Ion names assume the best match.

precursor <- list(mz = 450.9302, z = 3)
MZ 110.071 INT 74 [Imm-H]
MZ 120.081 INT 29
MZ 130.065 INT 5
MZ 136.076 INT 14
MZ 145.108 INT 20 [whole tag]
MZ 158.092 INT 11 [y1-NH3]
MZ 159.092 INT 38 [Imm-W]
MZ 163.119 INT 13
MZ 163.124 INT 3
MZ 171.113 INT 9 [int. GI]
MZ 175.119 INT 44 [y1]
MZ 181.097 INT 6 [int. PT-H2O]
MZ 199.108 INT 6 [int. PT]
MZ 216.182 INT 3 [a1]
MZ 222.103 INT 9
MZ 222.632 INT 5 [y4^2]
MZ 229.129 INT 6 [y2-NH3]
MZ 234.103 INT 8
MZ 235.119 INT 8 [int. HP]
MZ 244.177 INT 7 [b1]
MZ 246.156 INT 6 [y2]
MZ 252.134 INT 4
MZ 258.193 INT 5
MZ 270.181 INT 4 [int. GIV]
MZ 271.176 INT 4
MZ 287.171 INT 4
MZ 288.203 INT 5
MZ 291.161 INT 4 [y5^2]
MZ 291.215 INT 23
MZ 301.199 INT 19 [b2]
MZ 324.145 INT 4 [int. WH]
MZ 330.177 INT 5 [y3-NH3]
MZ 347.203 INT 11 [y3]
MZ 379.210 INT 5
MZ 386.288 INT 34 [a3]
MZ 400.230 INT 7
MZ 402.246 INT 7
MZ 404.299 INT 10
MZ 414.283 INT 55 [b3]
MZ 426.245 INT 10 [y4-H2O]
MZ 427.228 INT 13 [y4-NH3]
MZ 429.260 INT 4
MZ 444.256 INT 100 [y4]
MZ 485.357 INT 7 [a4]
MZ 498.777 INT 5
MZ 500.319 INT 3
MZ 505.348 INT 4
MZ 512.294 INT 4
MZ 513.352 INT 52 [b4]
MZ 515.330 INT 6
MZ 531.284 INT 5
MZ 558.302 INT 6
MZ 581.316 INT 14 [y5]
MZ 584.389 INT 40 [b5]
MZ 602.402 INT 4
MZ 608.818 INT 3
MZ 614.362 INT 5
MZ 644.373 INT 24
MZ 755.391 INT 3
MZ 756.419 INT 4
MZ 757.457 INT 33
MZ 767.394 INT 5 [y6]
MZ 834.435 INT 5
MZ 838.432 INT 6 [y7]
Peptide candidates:
- (itraq4)-VGIVAWHPTAR 99%
Molecular formula: C60[13C]3H99N18[15N]O14
Precursor mass error: -0.2 ppm
Share of listed intensity explained: 69%
Bonds covered: 10 of 10
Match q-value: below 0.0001
Measured neutral mass: 1349.769 Da
Residues the ladder does not order: none

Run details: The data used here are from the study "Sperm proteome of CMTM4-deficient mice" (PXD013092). The sample comes from Mus musculus. Conditions of this sample: material: sperm; itraq mix: Cmtm4 knockout and wild type. Enzyme: trypsin. Spectra from Q Exactive.